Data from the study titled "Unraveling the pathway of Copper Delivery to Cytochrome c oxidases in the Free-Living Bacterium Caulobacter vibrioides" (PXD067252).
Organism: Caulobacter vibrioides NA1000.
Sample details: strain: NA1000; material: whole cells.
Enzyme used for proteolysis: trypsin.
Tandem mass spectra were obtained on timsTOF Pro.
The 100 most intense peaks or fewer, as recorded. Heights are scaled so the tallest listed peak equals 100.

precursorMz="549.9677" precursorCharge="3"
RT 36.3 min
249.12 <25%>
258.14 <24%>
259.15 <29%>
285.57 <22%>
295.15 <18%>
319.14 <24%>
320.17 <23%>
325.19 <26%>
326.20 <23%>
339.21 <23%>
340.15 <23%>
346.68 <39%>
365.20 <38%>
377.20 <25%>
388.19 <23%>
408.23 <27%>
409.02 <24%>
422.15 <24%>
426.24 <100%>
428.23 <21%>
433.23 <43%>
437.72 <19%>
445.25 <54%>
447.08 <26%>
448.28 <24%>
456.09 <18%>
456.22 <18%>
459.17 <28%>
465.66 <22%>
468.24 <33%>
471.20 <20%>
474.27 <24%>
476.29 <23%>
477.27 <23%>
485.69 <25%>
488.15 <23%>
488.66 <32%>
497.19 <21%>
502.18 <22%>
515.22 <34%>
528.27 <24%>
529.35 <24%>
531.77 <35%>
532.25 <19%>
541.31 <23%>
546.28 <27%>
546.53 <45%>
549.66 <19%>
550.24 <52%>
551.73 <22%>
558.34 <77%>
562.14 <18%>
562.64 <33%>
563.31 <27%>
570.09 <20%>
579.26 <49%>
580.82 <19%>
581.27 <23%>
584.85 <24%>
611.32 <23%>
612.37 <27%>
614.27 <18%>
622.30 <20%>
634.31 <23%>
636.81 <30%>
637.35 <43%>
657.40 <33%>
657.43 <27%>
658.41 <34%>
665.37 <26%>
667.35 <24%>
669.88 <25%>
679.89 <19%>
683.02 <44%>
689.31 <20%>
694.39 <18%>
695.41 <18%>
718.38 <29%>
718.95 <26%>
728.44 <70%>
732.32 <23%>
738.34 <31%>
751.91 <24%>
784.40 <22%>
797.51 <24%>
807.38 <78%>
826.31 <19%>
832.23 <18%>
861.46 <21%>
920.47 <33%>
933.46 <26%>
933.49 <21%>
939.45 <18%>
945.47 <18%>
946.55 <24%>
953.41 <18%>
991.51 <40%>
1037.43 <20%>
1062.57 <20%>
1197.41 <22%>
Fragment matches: y4 445.25, y5 558.34, y6 657.40, y7 728.44, b5 2+ 346.68, b6 807.38, b7 920.47, b8 991.51, y4-NH3 428.23, y5-NH3 541.31, b4-H2O 546.28
Assignment: FYRPQDIAVLNGVR
Probability: 90%
Mods: none
Molecular formula: C75H118N22O20
Precursor mass error: -4.9 ppm
Share of listed intensity explained: 18%
Cleavages seen: 6 of 13
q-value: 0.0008
Protein match: MerR-family transcriptional regulator (CCNA_01434, A0A0H3C832)
Protein's organism: Caulobacter vibrioides
Observed mass: 1646.881 Da
Stretches of unproven order: F1-Q5, N11-R14